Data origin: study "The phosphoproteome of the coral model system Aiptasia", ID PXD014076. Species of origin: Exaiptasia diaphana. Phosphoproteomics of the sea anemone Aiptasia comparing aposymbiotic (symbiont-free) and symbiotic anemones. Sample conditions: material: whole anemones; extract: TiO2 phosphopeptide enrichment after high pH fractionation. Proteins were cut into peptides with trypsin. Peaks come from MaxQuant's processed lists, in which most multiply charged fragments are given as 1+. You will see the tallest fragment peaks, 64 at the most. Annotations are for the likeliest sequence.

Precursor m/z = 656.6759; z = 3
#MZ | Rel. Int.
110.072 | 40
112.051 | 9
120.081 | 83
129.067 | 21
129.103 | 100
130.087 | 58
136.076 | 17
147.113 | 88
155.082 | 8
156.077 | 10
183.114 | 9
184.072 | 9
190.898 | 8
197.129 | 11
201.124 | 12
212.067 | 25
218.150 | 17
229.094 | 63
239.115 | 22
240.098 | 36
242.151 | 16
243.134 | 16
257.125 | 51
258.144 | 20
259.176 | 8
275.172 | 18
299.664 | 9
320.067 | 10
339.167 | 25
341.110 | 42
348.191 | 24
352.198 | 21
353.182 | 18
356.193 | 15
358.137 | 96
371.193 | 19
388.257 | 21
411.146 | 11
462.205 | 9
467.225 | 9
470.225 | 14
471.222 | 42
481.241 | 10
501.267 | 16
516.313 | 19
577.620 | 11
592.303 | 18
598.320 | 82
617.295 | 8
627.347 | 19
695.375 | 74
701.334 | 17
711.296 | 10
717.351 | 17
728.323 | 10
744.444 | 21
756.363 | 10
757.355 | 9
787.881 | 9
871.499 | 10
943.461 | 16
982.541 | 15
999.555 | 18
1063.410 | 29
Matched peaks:
147.113 → y1+
275.172 → y2+
388.257 → y3+
516.313 → y4+
871.499 → y7+
999.555 → y8+
229.094 → b2+
358.137 → b3+
471.222 → b4+
728.323 → b6+
129.103 → y1-H2O+
130.087 → y1-NH3+
258.144 → y2-NH3+
627.347 → y5-NH3+
982.541 → y8-NH3+
212.067 → b2-NH3+
341.110 → b3-NH3+
711.296 → b6-NH3+
353.182 → int. IEQ-H2O
356.193 → int. QQV
371.193 → int. IEQ
Possible identities:
* NNEIEQLQQQVQQLQK, probability 99%
Modified residues: none; Error: -0.7 ppm; Explained intensity: 45%; Bonds covered: 10 of 15; Protein match: Nucleoprotein TPR (A0A913YZU1); Protein positions: 1659-1674; Taxon: Exaiptasia diaphana; Observed mass: 1967.006 Da; Order not shown by the fragments: E5-Q6, L7-Q8, Q10-Q12